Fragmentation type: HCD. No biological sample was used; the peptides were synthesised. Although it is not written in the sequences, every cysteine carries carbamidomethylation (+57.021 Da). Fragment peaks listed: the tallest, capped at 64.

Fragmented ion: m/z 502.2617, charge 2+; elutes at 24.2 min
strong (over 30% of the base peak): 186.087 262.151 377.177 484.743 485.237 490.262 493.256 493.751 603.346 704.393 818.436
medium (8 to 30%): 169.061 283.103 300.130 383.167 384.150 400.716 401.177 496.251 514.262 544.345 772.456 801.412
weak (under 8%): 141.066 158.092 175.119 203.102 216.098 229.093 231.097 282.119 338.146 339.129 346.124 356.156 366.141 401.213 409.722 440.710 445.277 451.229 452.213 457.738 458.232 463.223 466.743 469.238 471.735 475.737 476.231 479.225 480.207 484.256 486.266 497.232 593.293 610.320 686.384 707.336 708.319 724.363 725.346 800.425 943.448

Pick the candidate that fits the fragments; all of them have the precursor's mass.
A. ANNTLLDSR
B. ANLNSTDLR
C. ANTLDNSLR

Answer: A

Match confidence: confident, 99%
Marked peaks:
158.092	a2
169.061	b2-NH3
175.119	y1
186.087	b2
216.098	internal-NT
229.093	internal-NN
262.151	y2
282.119	b3-H2O
283.103	b3-NH3
300.130	b3
377.177	y3
383.167	b4-H2O
384.150	b4-NH3
400.716	y7-H2O^2+
401.177	b4
401.213	y7-NH3^2+
409.722	y7^2+
457.738	y8-H2O^2+
458.232	y8-NH3^2+
466.743	y8^2+
486.266	a5
490.262	y4
493.256	prec-H2O^2+
493.751	prec-NH3^2+
496.251	b5-H2O
497.232	b5-NH3
514.262	b5
603.346	y5
610.320	b6-NH3
686.384	y6-H2O
704.393	y6
724.363	b7-H2O
725.346	b7-NH3
800.425	y7-H2O
801.412	y7-NH3
818.436	y7
Probable co-eluting peptide: TEDIVAVQK, 2+, precursor 501.78. Ions: b2 231.097, b3 346.124, y4 445.277, y5 544.345, y7 772.456